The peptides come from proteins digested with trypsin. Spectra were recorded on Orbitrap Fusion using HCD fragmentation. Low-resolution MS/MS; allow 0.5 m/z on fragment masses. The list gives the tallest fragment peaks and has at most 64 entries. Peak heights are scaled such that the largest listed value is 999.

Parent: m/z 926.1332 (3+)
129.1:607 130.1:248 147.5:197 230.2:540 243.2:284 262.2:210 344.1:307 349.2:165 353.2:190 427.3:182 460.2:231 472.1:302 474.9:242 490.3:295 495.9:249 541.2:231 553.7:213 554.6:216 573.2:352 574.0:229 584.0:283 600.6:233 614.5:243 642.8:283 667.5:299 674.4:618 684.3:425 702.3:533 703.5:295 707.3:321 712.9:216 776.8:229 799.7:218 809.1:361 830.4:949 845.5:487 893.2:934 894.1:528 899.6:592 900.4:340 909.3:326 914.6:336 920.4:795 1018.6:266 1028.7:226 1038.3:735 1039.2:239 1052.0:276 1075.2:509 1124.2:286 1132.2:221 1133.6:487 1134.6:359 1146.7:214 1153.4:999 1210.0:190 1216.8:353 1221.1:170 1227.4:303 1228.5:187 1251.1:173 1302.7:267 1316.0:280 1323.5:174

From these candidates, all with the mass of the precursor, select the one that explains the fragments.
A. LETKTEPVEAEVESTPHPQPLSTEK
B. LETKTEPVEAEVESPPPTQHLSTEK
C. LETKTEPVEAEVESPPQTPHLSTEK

Candidate A.

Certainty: 99%
Identified fragments: y1-H2O (129.1), b2 (243.2), b3 (344.1), b5 (573.2), y16(3+) (584.0), b11(2+) (614.5), y6 (674.4), b6-H2O (684.3), b6 (702.3), y23(3+) (845.5), y8 (899.6), y8+i (900.4), precursor-H2O(3+) (920.4), y19(2+) (1038.3), b19(2+) (1052.0), y10 (1133.6), y10+i (1134.6), y21(2+) (1153.4), y22(2+) (1216.8), b23(2+) (1251.1), b24(2+) (1316.0)